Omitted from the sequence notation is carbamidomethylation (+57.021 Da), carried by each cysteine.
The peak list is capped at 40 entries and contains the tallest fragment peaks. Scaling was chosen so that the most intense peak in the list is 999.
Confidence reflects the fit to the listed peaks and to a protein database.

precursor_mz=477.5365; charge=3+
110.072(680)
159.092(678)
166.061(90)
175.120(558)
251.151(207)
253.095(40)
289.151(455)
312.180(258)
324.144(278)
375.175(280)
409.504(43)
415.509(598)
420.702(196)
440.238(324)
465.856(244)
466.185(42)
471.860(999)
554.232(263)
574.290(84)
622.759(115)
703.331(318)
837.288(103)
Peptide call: WHDQDGDHQHR, probability 99%
Modifications: none | Molecular formula: C59H79N23O20 | Intensity explained: 82% | Backbone bonds with an ion: 7 of 10 | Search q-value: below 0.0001 | Source protein: UPF0225 protein PP_1119 (PP_1119, Q88NT5) | Organism: Pseudomonas putida | Observed mass: 1429.588 Da | Residues the ladder does not order: D3-D5, G6-D7
Explained peaks:
110.072(680) immonium H
159.092(678) immonium W
166.061(90) unknown
175.120(558) y1
251.151(207) unknown
253.095(40) internal HD
289.151(455) y4++
312.180(258) y2
324.144(278) b2
375.175(280) y6++
409.504(43) unknown
415.509(598) y10+++
420.702(196) unknown
440.238(324) y3
465.856(244) unknown
466.185(42) unknown
471.860(999) precursor-NH3+++
554.232(263) y9++
574.290(84) unknown
622.759(115) y10++
703.331(318) unknown
837.288(103) b7-NH3

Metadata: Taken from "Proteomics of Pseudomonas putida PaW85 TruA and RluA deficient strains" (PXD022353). Origin (species): Pseudomonas putida KT2440. The sample: strain: PaW85 (KT2440 isogenic); material: whole cells; genotype: rluA deletion; medium: M9 glucose + casamino acids; time: mid-log phase. The protease used was trypsin. These spectra were measured on LTQ Orbitrap XL.